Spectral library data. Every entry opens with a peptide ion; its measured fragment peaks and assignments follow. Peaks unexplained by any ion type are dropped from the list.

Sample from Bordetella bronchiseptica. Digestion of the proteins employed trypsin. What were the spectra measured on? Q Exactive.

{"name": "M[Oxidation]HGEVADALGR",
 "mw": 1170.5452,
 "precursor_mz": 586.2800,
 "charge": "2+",
 "mz": [102.055, 110.071, 112.087, 158.093, 175.119, 215.114, 221.103, 232.142, 257.106, 278.125, 285.101, 407.164, 416.261, 471.165, 512.764, 531.288, 602.325, 701.390, 830.430, 887.457],
 "int": [17, 84, 8, 18, 65, 8, 100, 10, 17, 8, 52, 9, 65, 8, 12, 14, 34, 19, 23, 94],
 "label": ["immonium E", "immonium H", "immonium R-NH3", "y1-NH3", "y1", "y2-NH3", "b2-CH4SO", "y2", "a2", "b3-CH4SO", "b2", "b4-CH4SO", "y4", "b4", "y10++", "y5", "y6", "y7", "y8", "y9"]}
Probability: 99%

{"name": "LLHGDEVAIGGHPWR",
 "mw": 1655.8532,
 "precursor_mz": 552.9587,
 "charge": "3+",
 "mz": [102.055, 110.072, 143.118, 157.133, 158.092, 159.092, 167.093, 171.113, 173.056, 175.119, 185.129, 195.088, 199.181, 251.150, 252.109, 284.139, 302.099, 310.115, 364.237, 439.158, 441.226, 458.253, 652.333, 665.327, 692.323, 709.354, 764.392, 822.434, 835.437, 893.470],
 "int": [8, 100, 5, 8, 5, 9, 7, 4, 5, 28, 4, 8, 10, 5, 5, 5, 8, 7, 10, 10, 7, 37, 7, 9, 3, 43, 8, 12, 9, 10],
 "label": ["immonium E", "immonium H", "int. VA-CO", "int. AI-CO", "y1-NH3", "immonium W", "int. HG-CO", "int. VA", "int. GD", "y1", "int. AI", "int. HG", "a2", "int. LH", "int. GGH", "int. PW", "int. GDE", "int. HGD", "b3", "int. HGDE", "y3-NH3", "y3", "y5", "b6", "y6-NH3", "y6", "b7", "y7", "b8", "y8"]}
Probability: 99%

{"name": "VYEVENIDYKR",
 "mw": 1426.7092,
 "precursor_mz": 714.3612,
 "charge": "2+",
 "mz": [102.055, 112.087, 136.076, 158.093, 175.119, 201.124, 228.135, 229.119, 235.144, 244.093, 263.139, 265.118, 293.113, 392.181, 466.280, 564.276, 581.305, 694.387, 808.431, 920.454, 937.476, 1036.549, 1147.589, 1165.590, 1328.641],
 "int": [7, 5, 100, 5, 43, 11, 4, 6, 66, 5, 35, 9, 13, 14, 21, 4, 11, 6, 15, 5, 26, 26, 8, 26, 6],
 "label": ["immonium E", "immonium R-NH3", "immonium Y", "y1-NH3", "y1", "int. EV-CO", "int. NI", "int. EV", "a2", "int. EN", "b2", "int. YE-CO", "int. YE", "b3", "y3", "y4-NH3", "y4", "y5", "y6", "y7-NH3", "y7", "y8", "y9-H2O", "y9", "y10"]}
Probability: 99%

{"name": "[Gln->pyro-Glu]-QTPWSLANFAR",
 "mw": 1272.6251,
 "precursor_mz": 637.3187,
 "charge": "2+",
 "mz": [159.091, 175.118, 256.144, 284.139, 292.128, 507.266, 578.303, 691.389, 778.420, 964.494],
 "int": [14, 25, 58, 39, 14, 17, 81, 38, 100, 26],
 "label": ["immonium W", "y1", "int. PW-CO", "int. PW", "b3-H2O", "y4", "y5", "y6", "y7", "y8"]}
Probability: 99%

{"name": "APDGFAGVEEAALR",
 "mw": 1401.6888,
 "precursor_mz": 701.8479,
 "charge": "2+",
 "mz": [102.055, 120.081, 141.102, 169.097, 175.119, 266.113, 270.108, 276.134, 284.123, 320.124, 341.145, 417.176, 430.277, 460.218, 488.214, 559.319, 688.361, 787.429, 844.452, 915.489, 1062.556, 1119.582, 1234.602],
 "int": [11, 100, 51, 22, 42, 9, 35, 9, 17, 10, 19, 15, 12, 41, 15, 16, 31, 10, 81, 86, 14, 33, 28],
 "label": ["immonium E", "immonium F", "a2", "b2", "y1", "b3-H2O", "int. PDG", "int. GFA", "b3", "int. DGF", "b4", "int. PDGF", "y4", "a5", "b5", "y5", "y6", "y7", "y8", "y9", "y10", "y11", "y12"]}
Probability: 90%